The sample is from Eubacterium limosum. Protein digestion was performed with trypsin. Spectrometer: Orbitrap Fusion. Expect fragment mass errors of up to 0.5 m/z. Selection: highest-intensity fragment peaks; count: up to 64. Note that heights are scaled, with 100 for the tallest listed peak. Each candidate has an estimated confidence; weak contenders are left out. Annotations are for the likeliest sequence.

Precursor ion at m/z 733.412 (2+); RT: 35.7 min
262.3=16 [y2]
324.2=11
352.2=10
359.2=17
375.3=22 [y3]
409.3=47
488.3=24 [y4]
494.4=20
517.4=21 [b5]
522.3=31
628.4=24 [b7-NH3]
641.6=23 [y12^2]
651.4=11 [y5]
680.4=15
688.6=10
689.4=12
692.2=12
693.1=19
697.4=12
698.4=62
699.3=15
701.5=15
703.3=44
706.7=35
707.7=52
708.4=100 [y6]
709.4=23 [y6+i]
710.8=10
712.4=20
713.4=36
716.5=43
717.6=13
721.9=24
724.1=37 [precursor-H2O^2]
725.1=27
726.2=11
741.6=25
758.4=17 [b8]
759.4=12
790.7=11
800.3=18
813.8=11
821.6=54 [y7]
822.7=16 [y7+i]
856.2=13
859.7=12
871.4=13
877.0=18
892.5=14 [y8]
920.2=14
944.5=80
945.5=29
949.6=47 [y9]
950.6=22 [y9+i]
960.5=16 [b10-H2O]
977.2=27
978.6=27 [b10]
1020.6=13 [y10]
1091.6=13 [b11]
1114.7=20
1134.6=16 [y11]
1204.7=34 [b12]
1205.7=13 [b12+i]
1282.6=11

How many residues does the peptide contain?
14 amino acid residues.

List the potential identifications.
{"ALFNAGAIGYIISR": 0.99}

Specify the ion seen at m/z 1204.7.
The ion at m/z 1204.7 is b12, corresponding to the first 12 residues (ALFNAGAIGYII), charge 1+.

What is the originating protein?
L-serine dehydratase (B2M23_10525, A0AAC9QU40), residues 144 to 157; number of other genes with the same peptide: 1.

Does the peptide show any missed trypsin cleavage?
No missed cleavages.

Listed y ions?
y2, y3, y4, y5, y6, y7, y8, y9, y10, y11 and y12.